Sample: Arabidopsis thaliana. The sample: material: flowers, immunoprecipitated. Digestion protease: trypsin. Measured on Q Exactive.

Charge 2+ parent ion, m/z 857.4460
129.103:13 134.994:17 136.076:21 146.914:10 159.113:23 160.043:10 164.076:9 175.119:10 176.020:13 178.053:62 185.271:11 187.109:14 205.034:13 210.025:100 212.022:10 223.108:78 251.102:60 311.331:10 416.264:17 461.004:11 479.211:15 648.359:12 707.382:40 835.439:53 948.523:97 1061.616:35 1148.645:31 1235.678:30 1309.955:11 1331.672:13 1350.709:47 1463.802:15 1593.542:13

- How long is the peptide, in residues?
  The peptide is 14 residues long.

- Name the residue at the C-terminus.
  Arginine, written R.

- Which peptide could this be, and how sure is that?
  - SYLDSSILQYQLQR | almost certain

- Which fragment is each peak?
  y1 at 175.119, y3 at 416.264, y5 at 707.382, y6 at 835.439, y7 at 948.523, y8 at 1061.616, y9 at 1148.645, y10 at 1235.678, y11 at 1350.709, y12 at 1463.802, b2 at 251.102, b4 at 479.211, a2 at 223.108, Y immonium at 136.076